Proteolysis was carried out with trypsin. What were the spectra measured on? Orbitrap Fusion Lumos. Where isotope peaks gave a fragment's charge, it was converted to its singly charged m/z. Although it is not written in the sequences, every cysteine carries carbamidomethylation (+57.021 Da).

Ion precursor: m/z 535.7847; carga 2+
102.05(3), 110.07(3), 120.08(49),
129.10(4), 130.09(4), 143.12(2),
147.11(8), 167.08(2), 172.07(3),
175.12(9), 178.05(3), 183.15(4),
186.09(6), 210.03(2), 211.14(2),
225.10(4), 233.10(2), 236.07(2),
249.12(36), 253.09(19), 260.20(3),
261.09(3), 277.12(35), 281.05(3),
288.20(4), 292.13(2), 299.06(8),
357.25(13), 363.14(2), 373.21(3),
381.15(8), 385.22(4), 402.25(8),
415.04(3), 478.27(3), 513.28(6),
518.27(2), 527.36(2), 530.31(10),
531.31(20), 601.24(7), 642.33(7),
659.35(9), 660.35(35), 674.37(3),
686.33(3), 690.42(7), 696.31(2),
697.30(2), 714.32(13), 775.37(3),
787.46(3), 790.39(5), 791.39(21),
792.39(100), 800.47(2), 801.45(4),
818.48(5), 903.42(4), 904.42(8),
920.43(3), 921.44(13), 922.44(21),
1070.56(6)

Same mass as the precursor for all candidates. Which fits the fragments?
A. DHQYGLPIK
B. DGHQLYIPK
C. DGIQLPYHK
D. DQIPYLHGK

A, i.e. DHQYGLPIK.

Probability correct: 99%
Peak identities: 110.07 imm. H, 129.10 y1-H2O, 130.09 y1-NH3, 147.11 y1, 225.10 a2, 253.09 b2, 260.20 y2, 357.25 y3, 363.14 b3-H2O, 381.15 b3, 478.27 y8^2, 527.36 y5, 601.24 b5, 686.33 a6, 690.42 y6, 696.31 b6-H2O, 697.30 b6-NH3, 714.32 b6, 801.45 y7-NH3, 818.48 y7, 1070.56 precursor